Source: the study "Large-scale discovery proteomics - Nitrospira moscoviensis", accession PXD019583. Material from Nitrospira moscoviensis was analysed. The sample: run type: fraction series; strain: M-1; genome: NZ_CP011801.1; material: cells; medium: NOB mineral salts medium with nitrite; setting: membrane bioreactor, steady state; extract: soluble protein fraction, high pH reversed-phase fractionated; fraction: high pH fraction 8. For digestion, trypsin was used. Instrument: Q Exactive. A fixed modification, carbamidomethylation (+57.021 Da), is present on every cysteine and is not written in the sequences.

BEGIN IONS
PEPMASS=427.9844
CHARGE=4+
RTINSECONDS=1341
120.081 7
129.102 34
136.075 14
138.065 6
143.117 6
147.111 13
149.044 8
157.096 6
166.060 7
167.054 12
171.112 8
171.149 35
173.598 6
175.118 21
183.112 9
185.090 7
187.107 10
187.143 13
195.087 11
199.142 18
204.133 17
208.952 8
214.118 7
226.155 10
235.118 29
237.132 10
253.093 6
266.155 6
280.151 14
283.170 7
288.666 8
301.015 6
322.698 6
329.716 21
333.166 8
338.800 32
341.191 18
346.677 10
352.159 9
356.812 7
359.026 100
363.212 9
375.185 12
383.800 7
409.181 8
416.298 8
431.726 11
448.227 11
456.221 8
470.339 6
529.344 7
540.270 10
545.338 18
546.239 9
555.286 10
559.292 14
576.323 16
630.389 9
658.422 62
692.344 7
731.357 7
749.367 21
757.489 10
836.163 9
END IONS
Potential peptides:
1. KPHVNIGTIGHVDHGK 99%
Monoisotopic mass: 1707.9169 Da; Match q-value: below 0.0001; Taxon: Nitrospira moscoviensis; Residues whose order the peaks leave open: K1-P2, V4-N5, I6-T8
Explained peaks:
mz,ion
147.111,y1
204.133,y2
341.191,y3
456.221,y4
555.286,y5
692.344,y6
346.677,y6^2
749.367,y7
375.185,y7^2
431.726,y8^2
226.155,b2
363.212,b3
576.323,b5
288.666,b5^2
129.102,y1-H2O
187.107,y2-NH3
731.357,y7-H2O
173.598,b3-NH3^2
559.292,b5-NH3
280.151,b5-NH3^2
352.159,internal HVD
409.181,internal GHVD
448.227,internal PHVN